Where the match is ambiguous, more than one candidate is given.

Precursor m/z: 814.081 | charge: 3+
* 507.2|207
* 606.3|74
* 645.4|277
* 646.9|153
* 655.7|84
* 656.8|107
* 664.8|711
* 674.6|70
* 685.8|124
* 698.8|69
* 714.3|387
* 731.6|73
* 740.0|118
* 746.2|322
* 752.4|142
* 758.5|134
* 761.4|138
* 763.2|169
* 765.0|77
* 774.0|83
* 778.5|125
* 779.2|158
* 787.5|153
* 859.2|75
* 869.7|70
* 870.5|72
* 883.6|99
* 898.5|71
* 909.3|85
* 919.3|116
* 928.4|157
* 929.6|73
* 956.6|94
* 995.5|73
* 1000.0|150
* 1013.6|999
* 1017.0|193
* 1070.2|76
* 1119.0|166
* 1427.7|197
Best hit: [Carbamidomethyl]-VTTSC[Carbamidomethyl]PQQGLQAVPTGIPASSQR
Posterior probability: 30%
Alternatives: anything else (confidence 70%)
Peaks accounted for: {"y10++": 507.2, "b5": 606.3, "y6": 645.4, "y13++": 656.8, "b12++": 664.8, "b13++": 714.3, "y7": 758.5, "b14++": 763.2, "y17++": 869.7, "y18-H2O++": 909.3, "y10-H2O": 995.5, "y10": 1013.6, "b20-H2O++": 1017.0, "b13": 1427.7}

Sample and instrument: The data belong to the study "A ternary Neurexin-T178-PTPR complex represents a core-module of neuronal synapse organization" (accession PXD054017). Species listed for the study: Mus musculus and Rattus norvegicus. Recorded for this sample: material: brain membrane fraction; treatment: affinity purification with anti-RTN4R; method: Orbitrap Elite, CID top10. Cleaved with trypsin. Low-resolution MS/MS; allow 0.5 m/z on fragment masses.